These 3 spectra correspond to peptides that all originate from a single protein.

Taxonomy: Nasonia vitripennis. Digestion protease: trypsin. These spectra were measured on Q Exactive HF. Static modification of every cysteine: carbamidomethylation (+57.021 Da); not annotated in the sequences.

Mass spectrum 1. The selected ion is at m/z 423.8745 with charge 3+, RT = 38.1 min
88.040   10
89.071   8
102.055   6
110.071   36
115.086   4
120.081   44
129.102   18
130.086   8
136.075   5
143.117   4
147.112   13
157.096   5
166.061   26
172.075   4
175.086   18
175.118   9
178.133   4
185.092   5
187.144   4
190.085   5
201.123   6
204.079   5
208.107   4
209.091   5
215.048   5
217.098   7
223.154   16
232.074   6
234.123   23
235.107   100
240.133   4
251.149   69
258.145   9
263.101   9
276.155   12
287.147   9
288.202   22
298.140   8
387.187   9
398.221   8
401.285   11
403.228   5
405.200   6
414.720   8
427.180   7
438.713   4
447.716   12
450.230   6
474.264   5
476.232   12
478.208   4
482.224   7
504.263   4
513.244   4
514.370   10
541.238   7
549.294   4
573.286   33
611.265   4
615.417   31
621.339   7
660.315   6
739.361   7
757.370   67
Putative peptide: DFLHPSPAEEK [confident]
Explained peaks:
88.04 → a1
102.06 → imm E
110.07 → imm H
120.08 → imm F
129.10 → y1-H2O
130.09 → y1-NH3
147.11 → y1
157.10 → int PS-CO
185.09 → int PS
223.15 → int LH-CO
235.11 → a2
251.15 → int LH
258.15 → y2-H2O
263.10 → b2
276.16 → y2
287.15 → y5²⁺
298.14 → int PAE
387.19 → y3-H2O
405.20 → y3
427.18 → int PAEE
438.71 → y8-H2O²⁺
447.72 → y8²⁺
476.23 → y4
482.22 → int PSPAE
504.26 → y9²⁺
513.24 → b4
573.29 → y5
611.27 → int PSPAEE
660.32 → y6
739.36 → y7-H2O
757.37 → y7

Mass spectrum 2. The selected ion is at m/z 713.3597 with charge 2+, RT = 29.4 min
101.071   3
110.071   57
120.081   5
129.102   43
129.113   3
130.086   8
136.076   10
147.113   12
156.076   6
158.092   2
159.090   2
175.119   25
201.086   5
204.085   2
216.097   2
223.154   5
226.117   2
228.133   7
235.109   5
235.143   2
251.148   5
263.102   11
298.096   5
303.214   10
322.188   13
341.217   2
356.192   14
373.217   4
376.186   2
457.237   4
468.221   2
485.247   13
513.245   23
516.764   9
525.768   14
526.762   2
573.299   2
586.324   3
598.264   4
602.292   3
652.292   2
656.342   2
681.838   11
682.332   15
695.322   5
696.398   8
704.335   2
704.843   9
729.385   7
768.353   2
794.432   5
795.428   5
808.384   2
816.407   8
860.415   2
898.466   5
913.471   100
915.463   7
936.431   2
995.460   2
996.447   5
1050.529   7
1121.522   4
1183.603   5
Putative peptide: DFLHPSPAEEKR [confident]
Explained peaks:
110.07 → imm H
120.08 → imm F
129.11 → imm R
158.09 → y1-NH3
175.12 → y1
201.09 → int AE
223.15 → int LH-CO
235.11 → a2
251.15 → int LH
263.10 → b2
303.21 → y2
356.19 → y6-H2O²⁺
376.19 → b3
457.24 → y8²⁺
485.25 → a4
513.25 → b4
516.76 → y9-H2O²⁺
525.77 → y9²⁺
573.30 → y10-H2O²⁺
704.84 → parent-NH3²⁺
729.39 → y6
913.47 → y8
1050.53 → y9

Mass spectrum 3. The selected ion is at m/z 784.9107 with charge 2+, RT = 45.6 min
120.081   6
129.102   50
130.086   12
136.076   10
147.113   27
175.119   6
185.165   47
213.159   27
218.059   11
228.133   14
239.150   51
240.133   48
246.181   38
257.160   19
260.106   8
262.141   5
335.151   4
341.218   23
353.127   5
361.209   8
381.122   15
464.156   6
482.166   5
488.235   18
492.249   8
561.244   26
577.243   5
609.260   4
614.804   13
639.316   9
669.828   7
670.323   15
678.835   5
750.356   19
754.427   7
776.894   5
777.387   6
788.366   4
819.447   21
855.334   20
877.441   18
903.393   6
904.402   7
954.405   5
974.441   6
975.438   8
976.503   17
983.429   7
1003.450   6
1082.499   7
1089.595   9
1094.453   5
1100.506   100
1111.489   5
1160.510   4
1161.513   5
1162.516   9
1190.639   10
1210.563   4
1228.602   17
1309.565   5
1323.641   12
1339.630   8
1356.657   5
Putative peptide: LVQKPNSYFMDVK [confident]
Explained peaks:
120.08 → imm F
129.10 → y1-H2O
130.09 → y1-NH3
136.08 → imm Y
147.11 → y1
185.17 → a2
213.16 → b2
228.13 → int VQ
246.18 → y2
257.16 → int QK
341.22 → b3
361.21 → y3
492.25 → y4
614.80 → y10²⁺
639.32 → y5
669.83 → y11-H2O²⁺
670.32 → y11-NH3²⁺
678.84 → y11²⁺
1003.45 → y8
1082.50 → y9-H2O
1100.51 → y9
1228.60 → y10
1323.64 → b11
1339.63 → y11-NH3
1356.66 → y11
Likely interfering peptide: CGYTLVFNKPEDK/2 at m/z 785.88, with b2 218.06, y2 262.14, b3 381.12, b4 482.17, y4 488.24, y7 877.44, y8 976.50, y9 1089.60, y10 1190.64

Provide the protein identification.
40S ribosomal protein S27 (A0A7M7ISK7).

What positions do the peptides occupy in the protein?
DFLHPSPAEEK (6-16), DFLHPSPAEEKR (6-17), LVQKPNSYFMDVK (24-36).

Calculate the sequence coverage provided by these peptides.
Residues covered: 25; residues in the protein: 85; coverage: 29%.